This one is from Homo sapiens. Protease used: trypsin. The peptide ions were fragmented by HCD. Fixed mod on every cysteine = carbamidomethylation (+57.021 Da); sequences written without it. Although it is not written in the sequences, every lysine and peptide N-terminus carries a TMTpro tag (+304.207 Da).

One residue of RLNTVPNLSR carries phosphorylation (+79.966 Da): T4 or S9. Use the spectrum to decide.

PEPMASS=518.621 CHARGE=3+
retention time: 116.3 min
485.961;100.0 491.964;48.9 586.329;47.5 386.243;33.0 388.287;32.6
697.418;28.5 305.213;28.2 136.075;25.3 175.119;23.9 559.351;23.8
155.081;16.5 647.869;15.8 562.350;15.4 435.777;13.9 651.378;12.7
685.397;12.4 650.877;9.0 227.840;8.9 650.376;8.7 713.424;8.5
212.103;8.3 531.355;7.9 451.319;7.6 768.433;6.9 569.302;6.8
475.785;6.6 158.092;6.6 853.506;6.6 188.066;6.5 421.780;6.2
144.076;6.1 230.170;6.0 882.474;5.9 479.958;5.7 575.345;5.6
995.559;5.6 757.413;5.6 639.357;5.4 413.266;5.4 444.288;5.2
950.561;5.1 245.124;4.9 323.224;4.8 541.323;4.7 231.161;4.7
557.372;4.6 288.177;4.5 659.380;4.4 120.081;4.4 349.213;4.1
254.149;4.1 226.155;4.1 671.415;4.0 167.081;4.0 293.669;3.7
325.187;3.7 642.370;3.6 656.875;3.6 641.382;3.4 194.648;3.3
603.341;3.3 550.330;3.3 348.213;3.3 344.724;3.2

Modification site T4, peptide RLNT(ph)VPNLSR. The ion evidence from y5^2 at 293.669, y5 at 586.329 and y6 at 685.397 matches a modified T4 and not a modification on S9.

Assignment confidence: near certain
Fragment annotation:
mz,ion
175.119,y1
586.329,y5
293.669,y5^2
685.397,y6
231.161,b1^2
344.724,b3^2
158.092,y1-NH3
245.124,y2-NH3
569.302,y5-NH3
768.433,y7-H3PO4
882.474,y8-H3PO4
995.559,y9-H3PO4
557.372,b2-NH3
671.415,b3-NH3
386.243,b4-H3PO4^2
435.777,b5-H3PO4^2
541.323,b7-H3PO4^2
641.382,b9-H3PO4^2
485.961,prec-H3PO4^3
212.103,int. PN
325.187,int. PNL
305.213,cleaved tag